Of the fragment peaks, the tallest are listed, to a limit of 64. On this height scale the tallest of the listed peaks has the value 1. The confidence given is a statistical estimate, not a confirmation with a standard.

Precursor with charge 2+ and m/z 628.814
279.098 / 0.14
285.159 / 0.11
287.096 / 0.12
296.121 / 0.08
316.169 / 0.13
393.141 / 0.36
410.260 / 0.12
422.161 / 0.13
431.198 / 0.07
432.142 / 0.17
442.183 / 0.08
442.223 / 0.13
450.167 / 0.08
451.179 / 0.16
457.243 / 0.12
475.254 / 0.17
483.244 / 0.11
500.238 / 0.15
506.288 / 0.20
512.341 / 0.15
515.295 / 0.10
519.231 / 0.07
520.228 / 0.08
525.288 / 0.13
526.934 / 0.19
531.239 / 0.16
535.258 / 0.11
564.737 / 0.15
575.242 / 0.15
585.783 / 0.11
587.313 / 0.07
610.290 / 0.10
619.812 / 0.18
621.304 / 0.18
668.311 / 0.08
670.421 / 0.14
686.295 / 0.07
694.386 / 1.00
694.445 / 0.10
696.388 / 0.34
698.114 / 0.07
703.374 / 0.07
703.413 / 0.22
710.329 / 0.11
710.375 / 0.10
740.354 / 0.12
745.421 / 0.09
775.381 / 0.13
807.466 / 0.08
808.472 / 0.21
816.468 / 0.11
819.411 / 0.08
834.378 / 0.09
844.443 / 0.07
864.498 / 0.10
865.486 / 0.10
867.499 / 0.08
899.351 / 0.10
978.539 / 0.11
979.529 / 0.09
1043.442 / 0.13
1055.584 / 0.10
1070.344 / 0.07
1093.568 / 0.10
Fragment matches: y6 (694.386) | y7 +L (807.466) | y8 +G (864.498) | y9 +N (978.539) | y10 +D (1093.568) | b2 +YD (279.098) | b3 +N (393.141) | b4 +G (450.167) | p-H2O++ (619.812)
Best candidate: YDNGLGLTFTR (prob. 99%)
Calculated mass: 1255.6197 Da | Matched intensity: 24% | Cleavages seen: 5 of 10 | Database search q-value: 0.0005 | Protein: Membrane protein insertase YidC (yidC, B8H1E8) | Residues: 167-177 | Species: Caulobacter vibrioides | Observed mass: 1255.613 Da | Termini: one end was not made by the enzyme | Order not fixed by the main ion series: G6-R11

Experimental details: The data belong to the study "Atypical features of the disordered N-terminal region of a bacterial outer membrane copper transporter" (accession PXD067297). This sample is of Caulobacter vibrioides NA1000 origin. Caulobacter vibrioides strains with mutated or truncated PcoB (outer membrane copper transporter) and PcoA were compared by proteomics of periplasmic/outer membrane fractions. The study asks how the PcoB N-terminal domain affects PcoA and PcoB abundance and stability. Periplasmic/OM extraction with Zwittergent, FASP digestion with trypsin or trypsin/Glu-C, nanoElute C18 column, timsTOF Pro PASEF, Mascot search. Conditions of this sample: strain: NA1000; medium: PYE. Cleaved with trypsin. Recorded on timsTOF Pro.